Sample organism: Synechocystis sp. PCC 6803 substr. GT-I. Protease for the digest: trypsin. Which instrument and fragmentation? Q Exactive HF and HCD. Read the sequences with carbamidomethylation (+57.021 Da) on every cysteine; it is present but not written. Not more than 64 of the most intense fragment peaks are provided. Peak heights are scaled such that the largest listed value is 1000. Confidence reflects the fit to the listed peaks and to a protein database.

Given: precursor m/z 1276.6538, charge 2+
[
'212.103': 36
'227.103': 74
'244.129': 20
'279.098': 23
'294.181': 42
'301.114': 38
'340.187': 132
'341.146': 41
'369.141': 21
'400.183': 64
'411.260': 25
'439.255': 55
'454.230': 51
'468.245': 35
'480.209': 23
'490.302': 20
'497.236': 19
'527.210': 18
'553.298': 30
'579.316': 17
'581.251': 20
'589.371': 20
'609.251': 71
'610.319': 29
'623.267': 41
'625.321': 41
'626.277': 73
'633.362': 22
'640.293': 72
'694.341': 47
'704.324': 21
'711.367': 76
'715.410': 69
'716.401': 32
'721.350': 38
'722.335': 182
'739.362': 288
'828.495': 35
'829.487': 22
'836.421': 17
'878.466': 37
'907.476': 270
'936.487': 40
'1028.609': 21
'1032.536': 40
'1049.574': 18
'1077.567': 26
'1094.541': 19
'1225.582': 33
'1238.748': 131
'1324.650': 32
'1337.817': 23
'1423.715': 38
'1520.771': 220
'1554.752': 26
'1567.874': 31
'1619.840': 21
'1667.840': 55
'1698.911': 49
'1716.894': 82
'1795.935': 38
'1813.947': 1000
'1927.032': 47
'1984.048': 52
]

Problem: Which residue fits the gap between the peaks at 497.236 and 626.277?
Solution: Peak-to-peak difference 129.041; matches glutamate (E), residue mass 129.043.

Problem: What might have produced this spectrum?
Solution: VGENPELPPVPVVMTDLSSAEMIK
Confidence in the match: 99%

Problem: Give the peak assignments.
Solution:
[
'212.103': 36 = NP internal
'227.103': 74 = PE internal
'244.129': 20 = ?
'279.098': 23 = ?
'294.181': 42 = PPV internal
'301.114': 38 = GEN internal
'340.187': 132 = PEL internal
'341.146': 41 = ENP internal
'369.141': 21 = ?
'400.183': 64 = b4
'411.260': 25 = ?
'439.255': 55 = ?
'454.230': 51 = NPEL internal
'468.245': 35 = ?
'480.209': 23 = b5-NH3
'490.302': 20 = PPVPV internal
'497.236': 19 = b5
'527.210': 18 = ?
'553.298': 30 = ?
'579.316': 17 = ?
'581.251': 20 = ?
'589.371': 20 = PPVPVV internal
'609.251': 71 = b6-NH3
'610.319': 29 = ?
'623.267': 41 = ?
'625.321': 41 = ?
'626.277': 73 = b6
'633.362': 22 = PELPPV internal
'640.293': 72 = ?
'694.341': 47 = ?
'704.324': 21 = ?
'711.367': 76 = a7
'715.410': 69 = ?
'716.401': 32 = ?
'721.350': 38 = b7-H2O
'722.335': 182 = b7-NH3
'739.362': 288 = b7
'828.495': 35 = ?
'829.487': 22 = ?
'836.421': 17 = b8
'878.466': 37 = y8
'907.476': 270 = y17 2+
'936.487': 40 = ?
'1028.609': 21 = ?
'1032.536': 40 = b10
'1049.574': 18 = ?
'1077.567': 26 = ?
'1094.541': 19 = y10
'1225.582': 33 = y11
'1238.748': 131 = ?
'1324.650': 32 = y12
'1337.817': 23 = ?
'1423.715': 38 = y13
'1520.771': 220 = y14
'1554.752': 26 = ?
'1567.874': 31 = ?
'1619.840': 21 = y15
'1667.840': 55 = ?
'1698.911': 49 = ?
'1716.894': 82 = y16
'1795.935': 38 = y17-H2O
'1813.947': 1000 = y17
'1927.032': 47 = y18
'1984.048': 52 = ?
]
Likely co-fragmented peptide: ALGQTVGEVMNDVPISILPTQTLR, charge 2, m/z 1276.69; its peaks: y6 715.410, y7 828.495, y9 1028.609, y11 1238.748, y12 1337.817